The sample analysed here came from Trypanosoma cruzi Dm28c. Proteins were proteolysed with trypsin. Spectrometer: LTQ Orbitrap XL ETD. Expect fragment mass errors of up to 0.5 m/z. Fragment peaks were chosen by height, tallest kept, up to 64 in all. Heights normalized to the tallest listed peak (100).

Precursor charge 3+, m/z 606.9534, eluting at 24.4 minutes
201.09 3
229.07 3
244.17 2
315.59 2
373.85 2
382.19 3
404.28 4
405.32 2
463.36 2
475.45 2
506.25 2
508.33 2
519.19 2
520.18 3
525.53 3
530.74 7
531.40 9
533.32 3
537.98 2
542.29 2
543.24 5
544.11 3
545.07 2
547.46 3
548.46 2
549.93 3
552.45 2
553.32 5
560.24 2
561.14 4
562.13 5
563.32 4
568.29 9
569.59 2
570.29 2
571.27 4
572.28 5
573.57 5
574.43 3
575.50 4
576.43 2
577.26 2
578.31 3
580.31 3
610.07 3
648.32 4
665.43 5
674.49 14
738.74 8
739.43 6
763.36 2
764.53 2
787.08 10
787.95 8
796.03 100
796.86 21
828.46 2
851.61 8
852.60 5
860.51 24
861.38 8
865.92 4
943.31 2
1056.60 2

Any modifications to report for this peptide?
The answer is no.

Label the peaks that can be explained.
y13²⁺ at 796.03, y14²⁺ at 860.51, y11²⁺ at 674.49, y13-H2O²⁺ at 787.08, y14-H2O³⁺ or y14-NH3³⁺ at 568.29, y13³⁺ at 531.40, y9²⁺ at 553.32, y3 at 404.28, y5 at 648.32, b2 at 229.07, a2 at 201.09, y4 at 519.19, y8²⁺ at 475.45, b9 at 1056.60, y6 at 763.36

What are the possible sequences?
VENEELRGEDEDKTR, 0.99